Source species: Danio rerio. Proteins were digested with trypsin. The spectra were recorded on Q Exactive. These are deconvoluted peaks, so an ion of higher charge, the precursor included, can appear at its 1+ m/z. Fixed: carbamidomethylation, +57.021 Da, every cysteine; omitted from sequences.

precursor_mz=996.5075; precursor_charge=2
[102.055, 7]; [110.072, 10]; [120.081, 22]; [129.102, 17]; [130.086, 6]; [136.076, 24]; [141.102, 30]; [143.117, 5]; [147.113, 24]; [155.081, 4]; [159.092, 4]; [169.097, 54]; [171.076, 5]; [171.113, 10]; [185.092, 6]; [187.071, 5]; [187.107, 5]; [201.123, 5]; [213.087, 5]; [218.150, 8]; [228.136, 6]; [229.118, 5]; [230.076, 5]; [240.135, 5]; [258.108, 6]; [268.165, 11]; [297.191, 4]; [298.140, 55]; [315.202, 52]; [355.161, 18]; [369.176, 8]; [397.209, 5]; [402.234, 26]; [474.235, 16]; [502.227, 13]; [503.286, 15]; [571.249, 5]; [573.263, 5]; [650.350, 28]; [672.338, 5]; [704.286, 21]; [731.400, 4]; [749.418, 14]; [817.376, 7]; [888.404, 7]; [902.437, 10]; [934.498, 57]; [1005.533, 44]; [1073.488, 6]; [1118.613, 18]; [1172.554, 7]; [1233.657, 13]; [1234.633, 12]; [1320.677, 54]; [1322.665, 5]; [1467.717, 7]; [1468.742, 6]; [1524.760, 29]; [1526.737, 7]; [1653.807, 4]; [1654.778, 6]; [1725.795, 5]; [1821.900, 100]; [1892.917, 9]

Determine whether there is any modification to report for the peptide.
None.

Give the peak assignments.
y1 (147.113), y2 (218.150), y3 (315.202), y4 (402.234), y5 (503.286), y6 (650.350), y7 (749.418), y9 (934.498), y10 (1005.533), y11 (1118.613), y12 (1233.657), y13 (1320.677), y15 (1524.760), y16 (1653.807), y18 (1821.900), b2 (171.113), b3 (268.165), b7 (672.338), y1-H2O (129.102), y1-NH3 (130.086), y2-NH3 (201.123), y3-H2O (297.191), a2 (143.117), internal-AP-CO (141.102), internal-AP (169.097), internal-SP (185.092), internal-EG (187.071), internal-QV (228.136), internal-DL (229.118), internal-APA (240.135), internal-AEG (258.108), internal-PAE (298.140), internal-PAEG (355.161), internal-APAE (369.176), internal-PAEGF (502.227), imm(E) (102.055), imm(F) (120.081)

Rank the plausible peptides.
VAPAEGFSDLAGQVFTSPAK (confidence 0.99)

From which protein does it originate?
Golgi apparatus protein 1 (glg1a, A0A8M1PU45), residues 1095 to 1114.